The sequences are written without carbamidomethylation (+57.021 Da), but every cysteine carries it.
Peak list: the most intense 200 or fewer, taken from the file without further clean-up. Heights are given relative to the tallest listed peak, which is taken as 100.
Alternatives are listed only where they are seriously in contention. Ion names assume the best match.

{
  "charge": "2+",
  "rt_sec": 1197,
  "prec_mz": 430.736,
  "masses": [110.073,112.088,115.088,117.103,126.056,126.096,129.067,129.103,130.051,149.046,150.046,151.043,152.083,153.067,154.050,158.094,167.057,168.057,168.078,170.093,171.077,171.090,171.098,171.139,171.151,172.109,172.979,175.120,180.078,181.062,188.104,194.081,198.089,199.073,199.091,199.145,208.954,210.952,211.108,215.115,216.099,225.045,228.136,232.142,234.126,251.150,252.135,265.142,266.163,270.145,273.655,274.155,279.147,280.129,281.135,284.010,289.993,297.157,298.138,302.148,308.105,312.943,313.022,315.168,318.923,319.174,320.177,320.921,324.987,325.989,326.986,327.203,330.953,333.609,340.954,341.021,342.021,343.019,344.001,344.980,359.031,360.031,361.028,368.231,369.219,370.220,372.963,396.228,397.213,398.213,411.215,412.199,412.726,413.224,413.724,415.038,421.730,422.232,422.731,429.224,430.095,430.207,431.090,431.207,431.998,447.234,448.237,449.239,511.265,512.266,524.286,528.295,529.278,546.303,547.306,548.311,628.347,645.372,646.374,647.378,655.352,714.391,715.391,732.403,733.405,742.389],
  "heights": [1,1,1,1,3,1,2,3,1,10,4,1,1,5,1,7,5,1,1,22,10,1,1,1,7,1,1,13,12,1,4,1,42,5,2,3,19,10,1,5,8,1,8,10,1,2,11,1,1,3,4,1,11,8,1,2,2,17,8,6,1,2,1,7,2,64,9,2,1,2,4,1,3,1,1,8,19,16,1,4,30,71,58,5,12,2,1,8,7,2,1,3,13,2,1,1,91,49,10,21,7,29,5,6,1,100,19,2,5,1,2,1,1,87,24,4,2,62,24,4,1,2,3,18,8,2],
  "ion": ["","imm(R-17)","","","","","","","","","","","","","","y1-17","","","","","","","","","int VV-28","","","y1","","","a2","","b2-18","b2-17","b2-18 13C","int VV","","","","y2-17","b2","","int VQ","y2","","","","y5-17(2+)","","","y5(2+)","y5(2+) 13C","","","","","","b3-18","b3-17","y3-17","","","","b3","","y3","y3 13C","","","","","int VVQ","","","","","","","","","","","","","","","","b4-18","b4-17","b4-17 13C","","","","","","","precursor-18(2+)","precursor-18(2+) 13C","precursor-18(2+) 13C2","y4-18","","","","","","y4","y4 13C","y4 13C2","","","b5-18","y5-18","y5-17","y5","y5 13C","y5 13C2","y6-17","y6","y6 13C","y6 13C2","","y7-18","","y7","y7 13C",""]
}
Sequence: QSVVQSGR - almost certain, 99%
Mods: none | Calculated monoisotopic mass: 859.4512 Da | Bonds covered: 7 of 7 | Stretches of unproven order: none

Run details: The specimen is from Homo sapiens. The protease used was trypsin. Fragmentation was done with HCD.